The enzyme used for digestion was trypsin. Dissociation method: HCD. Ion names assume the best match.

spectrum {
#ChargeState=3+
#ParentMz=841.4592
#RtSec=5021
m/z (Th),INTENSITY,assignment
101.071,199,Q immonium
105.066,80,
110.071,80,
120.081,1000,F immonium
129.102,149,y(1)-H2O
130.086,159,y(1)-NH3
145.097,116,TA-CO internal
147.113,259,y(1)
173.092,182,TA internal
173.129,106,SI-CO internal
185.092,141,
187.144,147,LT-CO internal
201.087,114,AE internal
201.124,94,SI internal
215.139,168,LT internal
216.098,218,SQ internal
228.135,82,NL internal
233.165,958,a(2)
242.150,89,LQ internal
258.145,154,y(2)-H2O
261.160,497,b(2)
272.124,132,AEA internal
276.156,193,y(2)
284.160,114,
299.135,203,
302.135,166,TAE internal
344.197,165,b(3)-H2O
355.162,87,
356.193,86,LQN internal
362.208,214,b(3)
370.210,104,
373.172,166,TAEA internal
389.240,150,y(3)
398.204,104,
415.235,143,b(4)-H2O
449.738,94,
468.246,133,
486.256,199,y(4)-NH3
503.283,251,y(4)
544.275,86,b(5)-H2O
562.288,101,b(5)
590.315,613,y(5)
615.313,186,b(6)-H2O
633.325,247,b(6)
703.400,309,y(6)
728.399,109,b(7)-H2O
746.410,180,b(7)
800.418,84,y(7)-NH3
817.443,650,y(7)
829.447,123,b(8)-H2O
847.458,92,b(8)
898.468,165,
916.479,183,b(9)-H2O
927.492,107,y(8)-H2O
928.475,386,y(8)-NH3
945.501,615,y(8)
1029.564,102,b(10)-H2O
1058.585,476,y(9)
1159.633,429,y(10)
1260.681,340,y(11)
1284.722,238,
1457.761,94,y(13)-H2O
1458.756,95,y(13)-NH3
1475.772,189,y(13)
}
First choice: FLTAEALTSISQTTLQNLSNLEK
P(correct): 90%
Alternative assignments: -
Mods: none
Formula: C110H184N28O39
Error: +11.2 ppm
Cleavages seen: 18 of 22
Peptide ends: one end was not made by the enzyme